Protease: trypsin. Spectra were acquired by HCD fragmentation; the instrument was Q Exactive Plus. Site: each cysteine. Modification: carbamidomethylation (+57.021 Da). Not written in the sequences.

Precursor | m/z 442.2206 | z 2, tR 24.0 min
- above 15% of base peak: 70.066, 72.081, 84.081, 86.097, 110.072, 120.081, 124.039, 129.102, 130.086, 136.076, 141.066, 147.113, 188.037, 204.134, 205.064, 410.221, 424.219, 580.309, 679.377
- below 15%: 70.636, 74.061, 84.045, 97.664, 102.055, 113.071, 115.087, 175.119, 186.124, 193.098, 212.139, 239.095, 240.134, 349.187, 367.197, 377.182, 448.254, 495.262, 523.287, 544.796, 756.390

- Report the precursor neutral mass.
  Computed: 882.427 Da. Method: (m/z − 1.00728) × 2.

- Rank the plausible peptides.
  1. GM(ox)VGVGYGK | firm, 99%

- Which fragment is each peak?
  - immonium K-NH3, 84.081
- b2, 205.064
- y1-H2O, 129.102
- y6, 580.309
- y7, 679.377
- y1, 147.113
- immonium V, 72.081
- y4, 424.219
- y2, 204.134
- immonium Y, 136.076
- y1-NH3, 130.086
- b2-CH4SO, 141.066
- p-CH4SO^2, 410.221
- y3, 367.197
- y2-H2O, 186.124
- y3-H2O, 349.187
- y5, 523.287
- internal GVGY, 377.182
- b3-CH4SO, 240.134